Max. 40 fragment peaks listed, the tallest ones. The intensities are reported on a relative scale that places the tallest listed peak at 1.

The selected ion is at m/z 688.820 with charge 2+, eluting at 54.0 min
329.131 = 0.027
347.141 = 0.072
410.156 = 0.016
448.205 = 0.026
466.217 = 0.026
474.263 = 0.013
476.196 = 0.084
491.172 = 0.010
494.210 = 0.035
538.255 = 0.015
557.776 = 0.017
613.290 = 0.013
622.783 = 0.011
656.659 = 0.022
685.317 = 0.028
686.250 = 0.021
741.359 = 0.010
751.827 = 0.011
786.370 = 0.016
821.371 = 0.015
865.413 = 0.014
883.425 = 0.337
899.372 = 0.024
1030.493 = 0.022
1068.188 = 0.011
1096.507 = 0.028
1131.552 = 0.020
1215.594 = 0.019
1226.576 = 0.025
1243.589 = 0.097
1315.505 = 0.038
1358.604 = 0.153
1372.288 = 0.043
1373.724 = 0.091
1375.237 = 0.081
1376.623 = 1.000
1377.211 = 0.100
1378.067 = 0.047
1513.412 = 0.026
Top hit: MNTFPTFKFED
Estimated confidence: 0.99
Modifications: none; Chemical formula: C64H89N13O19S; Bond coverage: 9 of 10; Protein: ATP synthase peripheral stalk subunit F6, mitochondrial (ATP5PF, P18859); Location: 87-97
Ion assignments:
y3 +FED	410.156
y4 +K	538.255
y5 +F	685.317
y6 +T	786.370
y7 +P	883.425
y8 +F	1030.493
y9 +T	1131.552
b3 +MNT	347.141
b4 +F	494.210
b9++	557.776
b10 +E	1243.589
y7-H2O	865.413
b3-H2O	329.131
b4-H2O	476.196
b7-H2O	821.371
b10-H2O++	613.290
a4	466.217
a10	1215.594
prec	1376.623

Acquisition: The biological material was derived from Homo sapiens. Conditions of this sample: material: pancreatic islets; clinical group: non-diabetic donor; treatment: none (untreated); extract: HLA class I-bound peptides (W6/32 immunoprecipitation). Prep note: protease digestion skipped. Spectrometer: timsTOF SCP.